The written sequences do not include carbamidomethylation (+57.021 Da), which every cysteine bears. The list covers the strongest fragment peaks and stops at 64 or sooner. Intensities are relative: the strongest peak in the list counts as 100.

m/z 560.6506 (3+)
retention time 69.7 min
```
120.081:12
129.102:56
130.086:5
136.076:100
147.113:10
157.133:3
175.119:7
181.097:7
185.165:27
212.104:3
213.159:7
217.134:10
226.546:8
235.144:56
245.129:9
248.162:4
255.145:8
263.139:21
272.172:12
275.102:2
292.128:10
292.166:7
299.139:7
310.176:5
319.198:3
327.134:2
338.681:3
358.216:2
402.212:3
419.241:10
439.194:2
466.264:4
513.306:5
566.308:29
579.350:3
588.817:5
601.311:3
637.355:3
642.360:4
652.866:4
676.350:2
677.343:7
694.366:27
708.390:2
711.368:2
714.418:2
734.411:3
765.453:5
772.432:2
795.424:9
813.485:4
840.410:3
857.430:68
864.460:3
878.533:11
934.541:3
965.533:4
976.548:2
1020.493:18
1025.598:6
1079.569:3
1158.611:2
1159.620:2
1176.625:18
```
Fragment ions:
  147.113 y1
  248.162 y2
  319.198 y3
  466.264 y4
  579.350 y5
  708.390 y6
  795.424 y7
  965.533 y9
  1079.569 y10
  1176.625 y11
  588.817 y11^2
  652.866 y12^2
  213.159 b2
  358.216 b6^2
  772.432 b7
  129.102 y1-H2O
  130.086 y1-NH3
  1158.611 y11-H2O
  1159.620 y11-NH3
  185.165 a2
  120.081 imm F
  136.076 imm Y
Possible identities: {"IVYKPNGLSELFATK": 0.99}
Precursor mass error: +0.3 ppm | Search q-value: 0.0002 | Organism: Fervidobacterium pennivorans | Precursor neutral mass: 1678.930 Da
Likely interfering peptide: VYYQFFPR [z=2] - y1 175.119, b2 263.139, y2 272.172, y3 419.241, y4 566.308, y5 694.366, y6 857.430, y7 1020.493

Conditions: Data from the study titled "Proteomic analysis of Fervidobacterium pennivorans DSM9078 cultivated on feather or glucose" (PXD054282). Origin (species): Fervidobacterium pennivorans DSM 9078. The sample: strain: DSM 9078; genome: CP003260. Digestion of the proteins employed trypsin. Source instrument: Orbitrap Exploris 480.